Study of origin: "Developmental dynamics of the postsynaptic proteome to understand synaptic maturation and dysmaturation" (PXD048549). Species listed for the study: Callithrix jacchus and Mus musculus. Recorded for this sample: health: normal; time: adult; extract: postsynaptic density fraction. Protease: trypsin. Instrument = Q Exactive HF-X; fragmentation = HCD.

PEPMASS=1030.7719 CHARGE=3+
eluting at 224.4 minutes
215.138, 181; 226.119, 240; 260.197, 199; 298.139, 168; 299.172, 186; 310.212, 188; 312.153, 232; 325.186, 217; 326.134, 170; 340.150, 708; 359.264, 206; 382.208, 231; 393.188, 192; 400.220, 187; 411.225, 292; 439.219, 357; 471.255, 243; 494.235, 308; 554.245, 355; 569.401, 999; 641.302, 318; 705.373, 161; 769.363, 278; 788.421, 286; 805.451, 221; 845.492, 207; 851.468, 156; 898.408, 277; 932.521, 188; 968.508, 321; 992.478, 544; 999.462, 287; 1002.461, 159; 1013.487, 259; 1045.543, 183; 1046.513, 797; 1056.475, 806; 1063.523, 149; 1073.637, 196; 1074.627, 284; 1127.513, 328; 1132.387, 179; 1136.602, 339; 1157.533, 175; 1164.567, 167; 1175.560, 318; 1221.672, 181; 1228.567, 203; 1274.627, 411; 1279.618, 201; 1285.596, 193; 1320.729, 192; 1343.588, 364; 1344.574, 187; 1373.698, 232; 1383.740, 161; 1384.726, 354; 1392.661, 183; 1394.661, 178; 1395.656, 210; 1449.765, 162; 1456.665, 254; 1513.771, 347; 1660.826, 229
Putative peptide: (pyro)-QVEVDC(cm)QQC(cm)M(ox)LEILDTAGTEQFTAM(ox)R
P(correct): 0.99
Close rivals: none in contention
Molecular formula: C126H200N32O50S4
Precursor error: -1.1 ppm
Cleavages seen: 15 of 25
Measured neutral mass: 3089.294 Da
Order not fixed by the main ion series: Q1-E3, C6-C9, M10-I13, A24-R26
Assigned peaks: 312.153 = a3; 340.150 = b3; 393.188 = y3; 411.225 = a4; 439.219 = b4; 494.235 = y4; 554.245 = b5; 641.302 = y5; 769.363 = y6; 898.408 = y7; 992.478 = y9-CH4SO; 999.462 = y8; 1056.475 = y9; 1127.513 = y10; 1132.387 = b9; 1164.567 = y11-CH4SO; 1228.567 = y11; 1343.588 = y12; 1456.665 = y13
Probably mixed in: ANITFEYM(ox)FEEVPIVIK (2+, m/z 1030.02): 260.197 = y2; 299.172 = b3; 359.264 = y3; 400.220 = b4; 569.401 = y5